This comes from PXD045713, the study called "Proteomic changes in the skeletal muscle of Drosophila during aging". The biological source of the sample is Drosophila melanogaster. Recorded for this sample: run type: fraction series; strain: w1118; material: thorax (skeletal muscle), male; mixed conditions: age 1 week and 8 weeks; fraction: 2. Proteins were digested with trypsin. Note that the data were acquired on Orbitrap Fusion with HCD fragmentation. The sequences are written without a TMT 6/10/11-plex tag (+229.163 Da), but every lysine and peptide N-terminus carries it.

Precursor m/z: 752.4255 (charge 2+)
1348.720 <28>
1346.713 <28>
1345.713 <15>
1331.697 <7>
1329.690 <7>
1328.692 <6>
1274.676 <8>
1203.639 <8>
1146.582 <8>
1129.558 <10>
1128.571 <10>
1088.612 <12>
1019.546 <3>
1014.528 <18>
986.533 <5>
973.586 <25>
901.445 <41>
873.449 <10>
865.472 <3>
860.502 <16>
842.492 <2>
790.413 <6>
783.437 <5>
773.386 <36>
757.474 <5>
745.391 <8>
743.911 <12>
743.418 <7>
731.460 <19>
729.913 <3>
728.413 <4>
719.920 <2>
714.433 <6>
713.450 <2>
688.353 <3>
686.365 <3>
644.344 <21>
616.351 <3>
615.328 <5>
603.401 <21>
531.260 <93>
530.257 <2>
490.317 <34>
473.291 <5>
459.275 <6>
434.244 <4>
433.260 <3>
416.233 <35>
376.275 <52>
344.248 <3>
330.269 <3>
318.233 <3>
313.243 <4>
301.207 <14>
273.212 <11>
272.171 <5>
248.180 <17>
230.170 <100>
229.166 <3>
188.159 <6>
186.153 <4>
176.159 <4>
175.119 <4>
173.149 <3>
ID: ADDIEQLNK
ID confidence: confident
Modified residues: only the fixed ones; Precursor error: +1.2 ppm; Share of listed intensity explained: 73%; Cleavages seen: 8 of 8; Protein: GEO13330p1 (Dmel\CG33995, Q2MGK7)
Explained peaks: 230.170 (tag ion), 273.212 (a1), 301.207 (b1), 376.275 (y1), 416.233 (b2), 473.291 (y2-17), 490.317 (y2), 531.260 (b3), 603.401 (y3), 616.351 (a4), 644.344 (b4), 713.450 (y4-18), 714.433 (y4-17), 731.460 (y4), 743.418 (p-18^2+), 743.911 (p-17^2+), 745.391 (a5), 773.386 (b5), 842.492 (y5-18), 860.502 (y5), 873.449 (a6), 901.445 (b6), 973.586 (y6), 986.533 (a7), 1014.528 (b7), 1088.612 (y7), 1128.571 (b8), 1203.639 (y8)